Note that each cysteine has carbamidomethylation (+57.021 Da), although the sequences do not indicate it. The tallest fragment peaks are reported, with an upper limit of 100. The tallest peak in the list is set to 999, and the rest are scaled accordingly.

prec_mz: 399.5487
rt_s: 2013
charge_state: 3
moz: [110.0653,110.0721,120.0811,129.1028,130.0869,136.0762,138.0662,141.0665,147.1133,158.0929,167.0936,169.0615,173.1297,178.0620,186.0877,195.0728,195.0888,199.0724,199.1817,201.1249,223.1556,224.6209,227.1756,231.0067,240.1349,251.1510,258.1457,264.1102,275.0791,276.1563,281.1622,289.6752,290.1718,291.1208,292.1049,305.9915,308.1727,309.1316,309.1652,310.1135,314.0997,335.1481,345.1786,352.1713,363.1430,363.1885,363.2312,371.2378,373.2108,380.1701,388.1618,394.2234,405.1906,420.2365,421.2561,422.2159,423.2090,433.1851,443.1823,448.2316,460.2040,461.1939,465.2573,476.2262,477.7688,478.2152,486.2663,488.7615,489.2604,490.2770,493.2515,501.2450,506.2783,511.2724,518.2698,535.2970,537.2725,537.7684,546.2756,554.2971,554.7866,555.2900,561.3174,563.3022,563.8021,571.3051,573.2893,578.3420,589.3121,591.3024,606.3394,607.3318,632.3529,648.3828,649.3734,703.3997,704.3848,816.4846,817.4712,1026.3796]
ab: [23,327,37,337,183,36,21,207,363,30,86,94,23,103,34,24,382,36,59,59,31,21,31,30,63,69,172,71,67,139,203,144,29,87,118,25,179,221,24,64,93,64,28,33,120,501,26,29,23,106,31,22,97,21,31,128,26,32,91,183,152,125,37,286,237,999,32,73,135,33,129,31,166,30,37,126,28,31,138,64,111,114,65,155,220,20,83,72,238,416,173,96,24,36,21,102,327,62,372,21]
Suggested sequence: ANGHLLLN[Deamidated]SEK - 0.99
Modifications: deamidation on N8
Precursor error: +3.8 ppm
Share of listed intensity explained: 69%
Protein match: Leucine--tRNA ligase, cytoplasmic (LARS1, Q9P2J5)
Location: 706-716
Organism: Homo sapiens
Precursor neutral mass: 1195.624 Da
Residues whose order the peaks leave open: none
Peak annotations: y4 478.2152; y3 363.1885; y5 591.3024; int. GH 195.0888; y7 817.4712; y1 147.1133; y1-H2O 129.1028; y6 704.3848; immonium H 110.0721; b5-NH3 476.2262; b6-NH3 589.3121; y8^2 477.7688; int. NGH 309.1316; y1-NH3 130.0869; int. GHL 308.1727; b6 606.3394; y2-H2O 258.1457; y9^2 506.2783; y10^2 563.3022; y4-H2O 460.2040; y2 276.1563; b5 493.2515; int. NGHL 422.2159; y4-NH3 461.1939; b4-NH3 363.1430; y10-NH3^2 iso1 555.2900; y10-NH3^2 554.7866; b4 380.1701; b2-NH3 169.0615; int. GH-CO 167.0936; y5-H2O 573.2893; a6 578.3420; int. HL 251.1510; y10-H2O^2 554.2971; int. LL-CO 199.1817; a5 465.2573; b2 186.0877; a4 352.1713; int. GHLL 421.2561; int. HL-CO 223.1556; int. LL 227.1756; a2 158.0929; y3-H2O 345.1786

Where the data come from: Biological source: Homo sapiens. Protease: trypsin. Fragmentation by HCD.